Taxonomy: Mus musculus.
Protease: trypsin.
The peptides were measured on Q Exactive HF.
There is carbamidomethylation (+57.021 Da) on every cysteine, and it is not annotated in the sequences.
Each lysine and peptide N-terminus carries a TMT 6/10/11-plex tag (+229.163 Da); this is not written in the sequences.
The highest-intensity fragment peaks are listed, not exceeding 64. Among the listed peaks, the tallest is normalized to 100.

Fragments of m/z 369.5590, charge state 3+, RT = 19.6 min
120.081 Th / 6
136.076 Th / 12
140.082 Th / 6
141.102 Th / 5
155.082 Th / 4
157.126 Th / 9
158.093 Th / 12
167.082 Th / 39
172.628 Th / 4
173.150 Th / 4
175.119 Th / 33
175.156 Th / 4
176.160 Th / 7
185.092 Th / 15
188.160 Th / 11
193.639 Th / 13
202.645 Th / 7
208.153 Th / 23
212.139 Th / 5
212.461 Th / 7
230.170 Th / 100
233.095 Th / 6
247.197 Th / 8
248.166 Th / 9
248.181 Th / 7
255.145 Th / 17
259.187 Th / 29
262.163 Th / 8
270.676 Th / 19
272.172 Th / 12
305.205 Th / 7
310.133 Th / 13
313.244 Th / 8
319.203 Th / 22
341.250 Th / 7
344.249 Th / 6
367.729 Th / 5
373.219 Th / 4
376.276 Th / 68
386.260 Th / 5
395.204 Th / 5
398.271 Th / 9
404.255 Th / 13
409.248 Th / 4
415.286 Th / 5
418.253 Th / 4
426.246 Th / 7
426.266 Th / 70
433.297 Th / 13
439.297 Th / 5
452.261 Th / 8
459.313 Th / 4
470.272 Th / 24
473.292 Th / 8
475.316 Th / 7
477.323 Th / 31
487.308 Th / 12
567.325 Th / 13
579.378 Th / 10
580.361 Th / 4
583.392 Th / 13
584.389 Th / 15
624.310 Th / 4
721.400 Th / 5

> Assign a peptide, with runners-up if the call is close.
RGPPPTPR, very strong, 99%

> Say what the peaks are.
158.09 → y1-NH3
175.12 → y1
193.64 → b1^2
230.17 → intact tag
255.15 → y2-NH3
262.16 → b3-NH3^2
270.68 → b3^2
272.17 → y2
319.20 → b4^2
367.73 → b5^2
373.22 → y3
409.25 → b6-H2O^2
418.25 → b6^2
426.27 → b2-NH3
452.26 → y4-H2O
470.27 → y4
567.33 → y5
721.40 → y7